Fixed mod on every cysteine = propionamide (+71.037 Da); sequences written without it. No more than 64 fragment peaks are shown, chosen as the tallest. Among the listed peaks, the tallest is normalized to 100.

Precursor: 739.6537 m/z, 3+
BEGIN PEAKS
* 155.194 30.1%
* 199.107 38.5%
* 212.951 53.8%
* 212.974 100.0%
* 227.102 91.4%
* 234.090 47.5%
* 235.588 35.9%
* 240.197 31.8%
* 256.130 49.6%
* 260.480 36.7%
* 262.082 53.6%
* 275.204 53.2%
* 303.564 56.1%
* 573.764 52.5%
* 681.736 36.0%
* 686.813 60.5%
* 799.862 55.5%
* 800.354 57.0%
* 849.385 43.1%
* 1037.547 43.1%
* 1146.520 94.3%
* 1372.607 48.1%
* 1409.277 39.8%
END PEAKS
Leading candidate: SCVEEPEPEPEATEGDGDKK - strong, 90%
Mods: only the fixed ones
Chemical formula: C90H141N23O40S
Mass error: -1.5 ppm
Intensity explained: 53%
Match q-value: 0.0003
Protein match: Hepatoma-derived growth factor (HDGF, Q9XSK7)
What each peak is: 199.107 (int(EP-28)); 227.102 (int(EP)); 234.090 (a2); 262.082 (b2); 275.204 (y2); 573.764 (y11^2); 686.813 (y13^2); 799.862 (y15^2); 849.385 (y8); 1146.520 (y11); 1372.607 (y13)

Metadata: Sample species: Bos taurus. Recorded for this sample: strain: German Holstein; material: kidney cortex and medulla; medium: total mixed ration, 15% crude protein. Digestion of the proteins employed trypsin. The mass spectrometer was Q Exactive HF.